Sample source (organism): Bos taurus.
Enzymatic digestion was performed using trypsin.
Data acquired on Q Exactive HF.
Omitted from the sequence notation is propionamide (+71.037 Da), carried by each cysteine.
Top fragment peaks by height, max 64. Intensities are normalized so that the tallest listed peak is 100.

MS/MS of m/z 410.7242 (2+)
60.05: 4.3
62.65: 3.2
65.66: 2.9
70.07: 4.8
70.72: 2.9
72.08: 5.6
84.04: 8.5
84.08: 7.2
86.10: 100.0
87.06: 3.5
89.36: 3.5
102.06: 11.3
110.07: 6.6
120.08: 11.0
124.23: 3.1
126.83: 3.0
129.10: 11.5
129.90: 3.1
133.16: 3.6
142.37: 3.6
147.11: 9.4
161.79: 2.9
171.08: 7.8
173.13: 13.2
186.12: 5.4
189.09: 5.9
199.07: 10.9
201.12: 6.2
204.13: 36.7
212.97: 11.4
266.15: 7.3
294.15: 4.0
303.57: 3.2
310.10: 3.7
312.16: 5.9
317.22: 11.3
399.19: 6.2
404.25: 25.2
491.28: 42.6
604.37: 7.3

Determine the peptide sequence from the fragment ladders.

Neutral precursor mass: 819.434 Da, from m/z 410.7242 at charge 2+.

y ladder, starting at 19.018 for water plus a proton, read from the C-terminus:
y1 147.11: +128.09 = K
y2 204.13: +57.02 = G
y3 317.22: +113.09 = L/I
y4 404.25: +87.03 = S
y5 491.28: +87.03 = S
y6 604.37: +113.09 = L/I
Last y ion to MH+: 216.07 = a mass that would fit D + T, or E + S

Combined: {216.07}LSSLGK. These steps give only the mass of each gap. Read L as L or I.

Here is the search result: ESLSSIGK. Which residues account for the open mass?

216.07: ES, 216.075 by calculation
The peptide's calculated mass is 819.434 Da.

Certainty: 99%
Ion assignments: 60.05 imm. S; 84.04 imm. E-H2O; 84.08 imm. K-NH3; 86.10 imm. L/I; 102.06 a1; 129.10 y1-H2O; 147.11 y1; 173.13 int. SL-CO; 186.12 y2-H2O; 189.09 a2; 199.07 b2-H2O; 201.12 int. SL; 204.13 y2; 312.16 b3-H2O; 317.22 y3; 399.19 b4-H2O; 404.25 y4; 491.28 y5; 604.37 y6